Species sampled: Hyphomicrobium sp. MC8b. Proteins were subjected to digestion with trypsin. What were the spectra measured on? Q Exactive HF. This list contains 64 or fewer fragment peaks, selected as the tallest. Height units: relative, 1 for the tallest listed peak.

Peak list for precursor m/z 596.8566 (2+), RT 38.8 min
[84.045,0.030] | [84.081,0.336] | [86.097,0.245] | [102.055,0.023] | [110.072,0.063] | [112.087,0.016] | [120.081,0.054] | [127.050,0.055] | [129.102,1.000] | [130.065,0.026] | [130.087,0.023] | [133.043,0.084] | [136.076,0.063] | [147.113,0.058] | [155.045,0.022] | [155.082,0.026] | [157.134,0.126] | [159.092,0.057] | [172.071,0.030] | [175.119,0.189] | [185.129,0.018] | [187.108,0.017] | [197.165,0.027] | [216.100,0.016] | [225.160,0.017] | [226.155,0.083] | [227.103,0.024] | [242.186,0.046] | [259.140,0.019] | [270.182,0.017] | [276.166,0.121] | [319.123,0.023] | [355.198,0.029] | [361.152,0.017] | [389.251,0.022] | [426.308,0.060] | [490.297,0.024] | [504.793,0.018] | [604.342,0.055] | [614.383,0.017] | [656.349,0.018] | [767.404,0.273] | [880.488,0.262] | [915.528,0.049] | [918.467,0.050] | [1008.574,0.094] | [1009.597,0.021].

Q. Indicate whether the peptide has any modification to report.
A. No, there is none to report.

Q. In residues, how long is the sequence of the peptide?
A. Number of residues: 10.

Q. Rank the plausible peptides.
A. ALKLYNTLTR (prob. 0.99)

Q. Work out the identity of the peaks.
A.
84.081 immonium K-17
86.097 immonium L/I
112.087 immonium R-17
136.076 immonium Y
157.134 a2
175.119 y1
185.129 b2
242.186 int(LK)
259.140 y2-17
276.166 y2
389.251 y3
426.308 b4
490.297 y4
504.793 y8(2+)
604.342 y5
767.404 y6
880.488 y7
1008.574 y8